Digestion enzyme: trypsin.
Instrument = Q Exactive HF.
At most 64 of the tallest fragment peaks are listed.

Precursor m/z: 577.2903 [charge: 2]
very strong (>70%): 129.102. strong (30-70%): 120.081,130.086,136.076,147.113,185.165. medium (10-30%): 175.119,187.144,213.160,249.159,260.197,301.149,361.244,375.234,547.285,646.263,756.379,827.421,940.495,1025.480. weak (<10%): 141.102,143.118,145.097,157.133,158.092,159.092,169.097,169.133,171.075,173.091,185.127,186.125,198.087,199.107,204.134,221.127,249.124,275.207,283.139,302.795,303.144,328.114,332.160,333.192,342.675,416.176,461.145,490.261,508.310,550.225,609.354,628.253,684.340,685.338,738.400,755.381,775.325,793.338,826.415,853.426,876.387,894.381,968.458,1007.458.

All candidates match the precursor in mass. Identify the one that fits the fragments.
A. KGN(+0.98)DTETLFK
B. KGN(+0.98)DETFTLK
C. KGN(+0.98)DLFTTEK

B, KGN(+0.98)DETFTLK. Matched b and y ions per candidate: 11 for A, 16 for B and 9 for C.

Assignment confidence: near certain
Fragment ions:
* 129.102 = y1-H2O+
* 147.113 = y1+
* 130.086 = y1-NH3+
* 120.081 = F immonium
* 260.197 = y2+
* 361.244 = y3+
* 1025.480 = y9+
* 301.149 = b3+
* 646.263 = b6+
* 186.125 = b2+
* 853.426 = y7+
* 416.176 = b4+
* 169.097 = b2-NH3+
* 894.381 = b8+
* 968.458 = y8+
* 628.253 = b6-H2O+
* 508.310 = y4+
* 793.338 = b7+
* 609.354 = y5+
* 1007.458 = b9+
* 738.400 = y6+
* 775.325 = b7-H2O+
* 283.139 = b3-H2O+